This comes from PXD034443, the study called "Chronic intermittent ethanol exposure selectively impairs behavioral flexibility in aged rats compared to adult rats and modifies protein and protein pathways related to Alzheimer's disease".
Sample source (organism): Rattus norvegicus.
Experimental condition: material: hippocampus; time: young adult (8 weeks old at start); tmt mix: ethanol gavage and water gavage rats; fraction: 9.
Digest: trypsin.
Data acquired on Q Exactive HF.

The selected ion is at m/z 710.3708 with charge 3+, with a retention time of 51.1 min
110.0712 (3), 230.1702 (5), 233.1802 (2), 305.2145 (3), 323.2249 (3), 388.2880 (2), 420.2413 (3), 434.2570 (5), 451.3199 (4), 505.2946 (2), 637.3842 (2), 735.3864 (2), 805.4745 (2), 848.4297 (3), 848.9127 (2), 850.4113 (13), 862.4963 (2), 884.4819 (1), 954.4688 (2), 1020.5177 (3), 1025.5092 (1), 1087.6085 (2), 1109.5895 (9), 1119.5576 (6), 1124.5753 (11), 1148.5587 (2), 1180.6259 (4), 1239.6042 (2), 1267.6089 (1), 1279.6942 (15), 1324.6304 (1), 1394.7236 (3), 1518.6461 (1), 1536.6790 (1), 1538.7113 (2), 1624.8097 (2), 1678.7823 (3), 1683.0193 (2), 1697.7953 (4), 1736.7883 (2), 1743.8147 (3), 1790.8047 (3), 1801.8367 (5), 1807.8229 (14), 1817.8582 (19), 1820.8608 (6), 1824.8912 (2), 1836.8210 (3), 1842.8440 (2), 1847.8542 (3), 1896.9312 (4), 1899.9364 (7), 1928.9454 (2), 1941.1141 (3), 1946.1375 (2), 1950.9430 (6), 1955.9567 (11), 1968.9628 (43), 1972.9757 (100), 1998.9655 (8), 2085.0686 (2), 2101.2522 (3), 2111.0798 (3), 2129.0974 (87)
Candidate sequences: none found
Precursor neutral mass: 2128.091 Da